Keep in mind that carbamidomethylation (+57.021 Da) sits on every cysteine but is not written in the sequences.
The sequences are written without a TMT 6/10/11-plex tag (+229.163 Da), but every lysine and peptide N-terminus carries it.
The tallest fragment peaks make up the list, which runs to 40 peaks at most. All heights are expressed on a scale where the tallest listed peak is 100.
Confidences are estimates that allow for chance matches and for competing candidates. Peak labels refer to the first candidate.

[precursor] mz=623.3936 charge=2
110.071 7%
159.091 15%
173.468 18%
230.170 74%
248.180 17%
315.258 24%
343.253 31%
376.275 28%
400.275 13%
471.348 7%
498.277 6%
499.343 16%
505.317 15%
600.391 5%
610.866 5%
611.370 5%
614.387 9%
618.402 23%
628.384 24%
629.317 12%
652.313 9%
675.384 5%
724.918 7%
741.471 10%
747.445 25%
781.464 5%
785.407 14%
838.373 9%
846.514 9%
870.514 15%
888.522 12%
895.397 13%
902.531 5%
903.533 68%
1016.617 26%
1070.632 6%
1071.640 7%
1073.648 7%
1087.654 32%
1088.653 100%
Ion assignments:
230.170 → tag ion
315.258 → a1
343.253 → b1
376.275 → y1
400.275 → b2
471.348 → a3
499.343 → b3
505.317 → y2
600.391 → y3-H2O
614.387 → precursor-H2O++
618.402 → y3
628.384 → b4
741.471 → b5
747.445 → y4
846.514 → y5
870.514 → b6
903.533 → y6
First choice: IGVELEK [confident]
Mods: only the fixed ones; Mass error: -1.6 ppm; Share of listed intensity explained: 54%; Neutral mass: 1244.773 Da; Order not fixed by the main ion series: none

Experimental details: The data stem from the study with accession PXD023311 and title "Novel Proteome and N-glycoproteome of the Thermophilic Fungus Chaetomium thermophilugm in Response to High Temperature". organism=Thermochaetoides thermophila. The sample: strain: CGMCC 3.17990; material: mycelium; medium: CCM medium; time: 3 days growth; temperature: 30, 50 and 55 °C mixed in one TMT set; fraction: 18. Protein digestion was performed with trypsin. Data were collected with HCD fragmentation on Q Exactive Plus.